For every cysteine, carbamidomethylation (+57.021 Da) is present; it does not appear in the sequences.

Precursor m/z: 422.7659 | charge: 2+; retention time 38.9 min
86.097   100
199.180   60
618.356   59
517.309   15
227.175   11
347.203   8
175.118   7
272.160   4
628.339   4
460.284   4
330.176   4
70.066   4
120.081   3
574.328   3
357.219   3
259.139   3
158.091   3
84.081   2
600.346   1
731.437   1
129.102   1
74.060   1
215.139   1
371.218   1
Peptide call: IITGIATR, confident
PTMs: none
Molecular formula: C37H69N11O11
Calculated mass: 843.5178 Da
Share of listed intensity explained: 94%
Backbone bonds with an ion: 6 of 7
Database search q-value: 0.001
Species: Dreissena polymorpha
Observed mass: 843.517 Da
Interpreted peaks: 86.097 [imm. L/I]; 199.180 [a2]; 618.356 [y6]; 517.309 [y5]; 227.175 [b2]; 347.203 [y3]; 175.118 [y1]; 272.160 [internal-ITG]; 460.284 [y4]; 330.176 [y3-NH3]; 357.219 [y7-H2O++]; 259.139 [y2-NH3]; 158.091 [y1-NH3]; 600.346 [y6-H2O]; 731.437 [y7]; 74.060 [imm. T]; 215.139 [internal-IT]

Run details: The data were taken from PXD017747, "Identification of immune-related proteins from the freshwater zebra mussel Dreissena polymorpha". Species: Dreissena polymorpha. The study looks for immune proteins of the zebra mussel Dreissena polymorpha by exposing pooled hemolymph ex vivo for 4 h to the protozoan Cryptosporidium parvum or to RNA poly I:C (a virus mimic), against unexposed controls. Hemocytes and plasma were analysed separately by label-free shotgun proteomics, with five replicates per condition and compartment. Proteins were proteolysed with trypsin. Spectrometer: Q Exactive HF.